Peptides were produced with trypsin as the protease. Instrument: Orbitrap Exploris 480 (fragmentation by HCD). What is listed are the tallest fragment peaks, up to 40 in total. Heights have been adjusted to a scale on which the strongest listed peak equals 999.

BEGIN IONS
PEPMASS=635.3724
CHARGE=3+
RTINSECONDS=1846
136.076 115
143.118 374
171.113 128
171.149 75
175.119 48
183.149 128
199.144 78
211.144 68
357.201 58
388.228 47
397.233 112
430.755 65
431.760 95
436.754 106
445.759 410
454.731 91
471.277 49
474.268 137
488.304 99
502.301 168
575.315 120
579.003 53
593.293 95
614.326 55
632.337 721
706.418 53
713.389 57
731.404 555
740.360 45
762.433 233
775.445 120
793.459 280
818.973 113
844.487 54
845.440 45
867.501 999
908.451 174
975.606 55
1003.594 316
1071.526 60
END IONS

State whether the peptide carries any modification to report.
None to report.

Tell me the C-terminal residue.
That is arginine (R).

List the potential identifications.
AVPLLRPESPIVGTGLER - confident

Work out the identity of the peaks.
143.118 a2, 171.113 b2, 175.119 y1, 183.149 internal PL-CO, 211.144 internal PL, 357.201 y7-H2O++, 471.277 y9++, 474.268 y4, 575.315 y5, 614.326 y6-H2O, 632.337 y6, 713.389 y7-H2O, 731.404 y7, 762.433 y14++, 818.973 y15++, 844.487 y8, 867.501 y16++

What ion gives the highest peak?
The m/z 867.501 peak is y16++, meaning the last 16 residues (PLLRPESPIVGTGLER), charge 2+.

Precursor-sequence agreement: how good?
From the calculated m/z, 635.3703, an error of +3.3 ppm follows.

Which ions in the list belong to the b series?
b2.